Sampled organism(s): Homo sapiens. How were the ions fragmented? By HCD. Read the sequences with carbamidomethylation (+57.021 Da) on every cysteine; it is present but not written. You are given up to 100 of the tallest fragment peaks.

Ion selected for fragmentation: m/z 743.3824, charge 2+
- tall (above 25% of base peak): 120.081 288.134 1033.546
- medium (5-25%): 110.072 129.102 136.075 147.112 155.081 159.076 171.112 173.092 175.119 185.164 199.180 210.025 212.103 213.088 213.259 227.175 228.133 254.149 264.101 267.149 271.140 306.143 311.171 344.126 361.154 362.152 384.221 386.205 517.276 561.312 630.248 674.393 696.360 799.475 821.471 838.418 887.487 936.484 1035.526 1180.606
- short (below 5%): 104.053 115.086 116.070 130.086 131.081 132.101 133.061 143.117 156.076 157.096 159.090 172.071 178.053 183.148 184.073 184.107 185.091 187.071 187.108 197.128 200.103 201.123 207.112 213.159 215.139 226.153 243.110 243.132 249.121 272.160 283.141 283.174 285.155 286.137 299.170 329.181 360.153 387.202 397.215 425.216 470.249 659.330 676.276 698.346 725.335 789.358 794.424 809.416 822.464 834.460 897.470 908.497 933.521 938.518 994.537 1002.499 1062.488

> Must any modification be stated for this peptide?
No.

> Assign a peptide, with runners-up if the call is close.
ASFFPDFIWTVR
How sure: near certain
Close rivals: none close

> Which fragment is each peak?
175.12 -> y1; 561.31 -> y4; 674.39 -> y5; 821.47 -> y6; 936.48 -> y7; 1033.55 -> y8; 517.28 -> y8^2; 1180.61 -> y9; 159.08 -> b2; 306.14 -> b3; 288.13 -> b3-18; 131.08 -> a2; 185.09 -> PD-28 internal; 201.12 -> TV internal; 213.09 -> PD internal; 360.15 -> FPD internal; 387.20 -> WTV internal; 120.08 -> Imm-F; 159.09 -> Imm-W